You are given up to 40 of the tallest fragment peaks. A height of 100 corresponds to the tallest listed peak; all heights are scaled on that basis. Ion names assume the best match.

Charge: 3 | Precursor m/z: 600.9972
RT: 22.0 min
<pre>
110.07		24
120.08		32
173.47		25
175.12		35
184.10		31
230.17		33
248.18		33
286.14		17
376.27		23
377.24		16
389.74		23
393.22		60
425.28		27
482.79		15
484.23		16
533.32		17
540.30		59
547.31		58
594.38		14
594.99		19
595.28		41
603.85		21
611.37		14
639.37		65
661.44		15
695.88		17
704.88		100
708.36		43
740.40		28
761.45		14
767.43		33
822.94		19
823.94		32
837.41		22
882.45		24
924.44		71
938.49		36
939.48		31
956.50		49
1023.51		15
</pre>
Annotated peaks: 175.12 -> y1; 393.22 -> y3; 595.28 -> y5; 708.36 -> y6; 837.41 -> y7; 924.44 -> y8; 1023.51 -> y9; 389.74 -> b5^2; 482.79 -> b7^2; 547.31 -> b8^2; 603.85 -> b9^2; 704.88 -> b11^2; 740.40 -> b12^2; 761.45 -> b5-17; 695.88 -> b11-18^2; 594.99 -> parent-18^3; 120.08 -> immonium F; 230.17 -> cleaved tag
Proposed peptides:
1. [TMT6plex]-RPPPTVSEISDAFR: 0.99
PTMs: a TMT 6/10/11-plex tag on the N-terminus
Precursor error: -2.0 ppm
Backbone bonds with an ion: 8 of 13
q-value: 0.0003
Neutral mass: 1799.970 Da

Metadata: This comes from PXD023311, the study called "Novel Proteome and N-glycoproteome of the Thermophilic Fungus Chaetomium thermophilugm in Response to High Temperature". The sample material stems from Thermochaetoides thermophila. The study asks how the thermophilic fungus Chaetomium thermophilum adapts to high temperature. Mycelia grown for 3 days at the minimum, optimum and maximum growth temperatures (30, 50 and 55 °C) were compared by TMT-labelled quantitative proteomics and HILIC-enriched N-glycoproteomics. Sample details: strain: CGMCC 3.17990; material: mycelium; medium: CCM medium; time: 3 days growth; temperature: 30, 50 and 55 °C mixed in one TMT set; fraction: 12. Enzyme: trypsin. Note that the data were acquired on Q Exactive Plus with HCD fragmentation.